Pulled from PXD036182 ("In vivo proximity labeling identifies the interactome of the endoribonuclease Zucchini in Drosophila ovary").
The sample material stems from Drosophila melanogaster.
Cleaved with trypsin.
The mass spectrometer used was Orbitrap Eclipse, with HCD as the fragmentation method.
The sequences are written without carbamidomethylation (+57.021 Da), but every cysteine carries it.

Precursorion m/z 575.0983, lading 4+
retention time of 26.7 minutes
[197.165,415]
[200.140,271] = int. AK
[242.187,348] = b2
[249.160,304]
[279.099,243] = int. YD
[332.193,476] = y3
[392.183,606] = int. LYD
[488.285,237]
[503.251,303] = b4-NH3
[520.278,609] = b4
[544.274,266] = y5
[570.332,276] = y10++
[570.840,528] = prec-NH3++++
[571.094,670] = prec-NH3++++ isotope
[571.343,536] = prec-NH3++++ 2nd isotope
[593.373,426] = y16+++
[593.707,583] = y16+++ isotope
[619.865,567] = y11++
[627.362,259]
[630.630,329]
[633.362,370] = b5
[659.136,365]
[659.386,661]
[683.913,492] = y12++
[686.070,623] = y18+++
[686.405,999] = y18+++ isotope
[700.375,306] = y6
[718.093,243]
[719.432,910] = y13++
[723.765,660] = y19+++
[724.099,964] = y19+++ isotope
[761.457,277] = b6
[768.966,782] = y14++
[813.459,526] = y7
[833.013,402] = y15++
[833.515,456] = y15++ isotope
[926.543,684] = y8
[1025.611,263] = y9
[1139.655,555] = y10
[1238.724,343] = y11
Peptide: KLYDIKVAKVNVLIRPDGQK
How sure: 99%
Modified residues: none
Error: +0.4 ppm
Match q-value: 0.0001
Protein match: IP17216p (RpL23a, A1A6X4)
Taxon: Drosophila melanogaster
Neutral mass: 2296.364 Da